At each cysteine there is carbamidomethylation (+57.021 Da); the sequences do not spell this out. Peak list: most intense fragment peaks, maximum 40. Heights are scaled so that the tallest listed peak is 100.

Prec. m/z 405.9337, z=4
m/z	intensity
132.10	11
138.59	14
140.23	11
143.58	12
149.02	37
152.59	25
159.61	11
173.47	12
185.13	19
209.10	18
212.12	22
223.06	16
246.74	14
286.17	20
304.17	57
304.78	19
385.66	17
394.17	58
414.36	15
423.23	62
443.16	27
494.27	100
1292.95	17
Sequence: R[Label:13C(6)15N(4)]HQS[Phospho]DGNEIAHTR[Label:13C(6)15N(4)], confident
Formula: C48[13C]12H98N17[15N]8O25P; Theoretical neutral mass: 1619.7069 Da; Mass error: -0.7 ppm; Share of listed intensity explained: 66%; Cleavages seen: 6 of 12; Observed mass: 1619.706 Da; Order taken from the database: R1-H2, Q3-N7, E8-I9
Peak annotations: y4 at 494.27; y3 at 423.23; b7-H3PO4(2+) at 394.17; b2 at 304.17; b7(2+) at 443.16; b2(2+) at 152.59; y3(2+) at 212.12; y2 at 286.17; y1 at 185.13; AH internal at 209.10

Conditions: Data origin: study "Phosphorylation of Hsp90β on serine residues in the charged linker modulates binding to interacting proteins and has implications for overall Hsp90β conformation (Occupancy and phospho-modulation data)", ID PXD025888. Species of origin: Homo sapiens. The measurements were made on Orbitrap Fusion.